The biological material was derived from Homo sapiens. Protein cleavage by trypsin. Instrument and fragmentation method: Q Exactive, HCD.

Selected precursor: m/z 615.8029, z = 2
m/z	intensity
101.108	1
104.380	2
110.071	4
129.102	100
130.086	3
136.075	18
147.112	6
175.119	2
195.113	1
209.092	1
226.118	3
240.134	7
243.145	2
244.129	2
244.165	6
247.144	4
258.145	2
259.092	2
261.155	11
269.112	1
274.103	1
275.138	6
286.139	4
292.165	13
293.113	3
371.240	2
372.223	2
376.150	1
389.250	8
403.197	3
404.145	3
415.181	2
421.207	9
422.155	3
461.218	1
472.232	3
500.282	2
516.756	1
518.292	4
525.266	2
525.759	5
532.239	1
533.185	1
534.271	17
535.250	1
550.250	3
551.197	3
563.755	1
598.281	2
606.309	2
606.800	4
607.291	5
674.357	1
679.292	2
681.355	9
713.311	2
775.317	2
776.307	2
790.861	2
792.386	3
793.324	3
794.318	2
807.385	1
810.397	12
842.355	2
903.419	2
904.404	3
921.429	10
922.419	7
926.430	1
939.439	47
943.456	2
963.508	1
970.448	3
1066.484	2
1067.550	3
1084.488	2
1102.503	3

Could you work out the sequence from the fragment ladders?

The precursor's neutral mass is 1229.591 Da, given m/z 615.8029 and charge 2+.

y series (read from the C-terminus; start 19.018, water plus a proton):
y1 147.112: +128.094 = K
y2 261.155: +114.043 = N
y3 389.250: +128.095 = K
y4 518.292: +129.042 = E
y5 681.355: +163.063 = Y
y6 810.397: +129.042 = E
y7 939.439: +129.042 = E
Gap between the last y ion and the whole peptide (MH+): 291.16 = a mass that would fit K + Y

Starting from a proton (1.007), the b series reads from the N-terminus:
b2 292.165: +291.158 = a mass that would fit K + Y
b3 421.207: +129.042 = E
b4 550.250: +129.043 = E
b5 713.311: +163.061 = Y
b6 842.355: +129.044 = E
b7 970.448: +128.093 = K
b8 1084.488: +114.040 = N
Last b ion to whole peptide (MH+, less water): 128.10 = K

Result: {291.158}EEYEKNK, incomplete where a mass is shown.

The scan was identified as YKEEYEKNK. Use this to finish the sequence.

291.158 Da is YK, whose residues add up to 291.158.
Peptide mass: 1229.593 Da (calculated).

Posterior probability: 99%
Fragment ions: y1 at 147.112 | y2 at 261.155 | y3 at 389.250 | y4 at 518.292 | y5 at 681.355 | y6 at 810.397 | y7 at 939.439 | y8 2+ at 534.271 | b2 at 292.165 | b3 at 421.207 | b4 at 550.250 | b5 at 713.311 | b6 at 842.355 | b7 at 970.448 | b8 at 1084.488 | y1-H2O at 129.102 | y1-NH3 at 130.086 | y2-H2O at 243.145 | y2-NH3 at 244.129 | y3-H2O at 371.240 | y3-NH3 at 372.223 | y4-H2O at 500.282 | y6-H2O at 792.386 | y7-H2O at 921.429 | y7-NH3 at 922.419 | y7-H2O 2+ at 461.218 | y8-H2O 2+ at 525.266 | y8-NH3 2+ at 525.759 | b2-NH3 at 275.138 | b3-H2O at 403.197 | b4-H2O at 532.239 | b8-H2O at 1066.484 | precursor-H2O 2+ at 606.800 | precursor-NH3 2+ at 607.291 | int(KE-H2O) at 240.134 | int(KE) at 258.145 | int(EE) at 259.092 | int(EY) at 293.113 | int(EEY-H2O) at 404.145 | int(EEY) at 422.155 | int(YEKN) at 535.250 | int(EEYE) at 551.197 | immonium K at 101.108 | immonium Y at 136.075